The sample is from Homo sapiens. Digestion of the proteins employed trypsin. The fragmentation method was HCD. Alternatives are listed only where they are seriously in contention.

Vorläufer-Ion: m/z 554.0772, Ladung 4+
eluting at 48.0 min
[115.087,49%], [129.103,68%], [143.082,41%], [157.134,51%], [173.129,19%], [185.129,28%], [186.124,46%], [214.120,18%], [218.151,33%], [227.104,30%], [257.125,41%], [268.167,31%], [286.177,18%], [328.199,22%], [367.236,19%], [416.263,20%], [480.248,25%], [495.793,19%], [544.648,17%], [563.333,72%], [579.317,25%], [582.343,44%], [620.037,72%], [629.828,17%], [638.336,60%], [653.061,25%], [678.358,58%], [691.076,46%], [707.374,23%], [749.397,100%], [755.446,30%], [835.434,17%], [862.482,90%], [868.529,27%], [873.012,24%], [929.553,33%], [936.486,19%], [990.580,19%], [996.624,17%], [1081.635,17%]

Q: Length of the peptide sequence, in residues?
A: Residue count: 21.

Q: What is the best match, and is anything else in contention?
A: AANVLITRDGVLKLADFGLAR
Match confidence: secure, 99%
Close rivals: none

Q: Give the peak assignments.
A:
ion	m/z
a2	115.09
b2	143.08
LA-CO internal	157.13
LA internal	185.13
NV-CO internal	186.12
NV internal	214.12
b3	257.13
y4	416.26
y9(2+)	495.79
y15(3+)	544.65
y5	563.33
y16(3+)	582.34
y17(3+)	620.04
y18(3+)	653.06
y6	678.36
y19(3+)	691.08
y7	749.40
y8	862.48
y16(2+)	873.01
y17(2+)	929.55
y9	990.58

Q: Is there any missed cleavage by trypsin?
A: Missed sites: 2, after R8 and K13.

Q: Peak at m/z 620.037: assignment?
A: mz=620.037; ion=y17(3+); description=the last 17 residues (LITRDGVLKLADFGLAR), charge 3+